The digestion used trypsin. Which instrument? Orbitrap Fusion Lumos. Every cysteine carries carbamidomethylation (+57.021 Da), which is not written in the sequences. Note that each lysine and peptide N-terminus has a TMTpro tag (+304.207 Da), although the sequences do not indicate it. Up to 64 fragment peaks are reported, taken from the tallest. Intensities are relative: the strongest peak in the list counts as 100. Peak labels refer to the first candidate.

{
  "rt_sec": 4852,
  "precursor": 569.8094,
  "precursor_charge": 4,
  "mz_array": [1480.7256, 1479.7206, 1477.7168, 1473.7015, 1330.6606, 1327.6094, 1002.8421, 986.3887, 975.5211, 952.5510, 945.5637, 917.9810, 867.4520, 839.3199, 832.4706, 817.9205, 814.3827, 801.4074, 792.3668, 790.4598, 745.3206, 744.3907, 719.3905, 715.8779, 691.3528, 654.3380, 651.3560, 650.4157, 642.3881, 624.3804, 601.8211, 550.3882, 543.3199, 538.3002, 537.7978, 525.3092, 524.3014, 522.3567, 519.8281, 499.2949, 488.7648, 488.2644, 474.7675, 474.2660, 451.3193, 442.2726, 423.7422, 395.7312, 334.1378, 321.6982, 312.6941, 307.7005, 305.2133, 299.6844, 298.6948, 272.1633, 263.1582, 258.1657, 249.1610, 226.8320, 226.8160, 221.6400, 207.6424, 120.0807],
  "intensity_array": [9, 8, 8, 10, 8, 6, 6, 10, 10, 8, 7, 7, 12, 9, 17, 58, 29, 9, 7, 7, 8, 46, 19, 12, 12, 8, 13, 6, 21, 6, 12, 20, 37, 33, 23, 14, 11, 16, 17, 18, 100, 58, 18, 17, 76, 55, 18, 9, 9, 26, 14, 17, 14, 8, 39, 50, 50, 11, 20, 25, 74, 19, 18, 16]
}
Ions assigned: y1 +K 451.32; y2 +V 550.39; y6 952.55; y8++ +VE[Cation:Na] 601.82; y9++ +V 651.36; y10++ +E 715.88; y11++ +G 744.39; y12++ +F 817.92; y13++ +V 867.45; y14++ +T 917.98; b1 +H 442.27; b1++ 221.64; b2 +T 543.32; b2++ 272.16; b3 +V 642.39; b3++ 321.70; b5++ +FG 423.74; b6 +E 975.52; b6++ 488.26; b7++ +V 537.80; b10++ +VE[Cation:Na]G 691.35; b12++ +MD 814.38; b2-H2O 525.31; b2-H2O++ 263.16; b3-H2O 624.38; b3-H2O++ 312.69; internal-FGE 334.14; Imm-F 120.08; intact tag 305.21
Match: HTVFGEVVEGMDVVK + a sodium ion in place of a proton (+21.982 Da) (site open)
Probability: 90%
Protein: Peptidyl-prolyl cis-trans isomerase (ppiA, Q6MRB4)
Protein's organism: Bdellovibrio bacteriovorus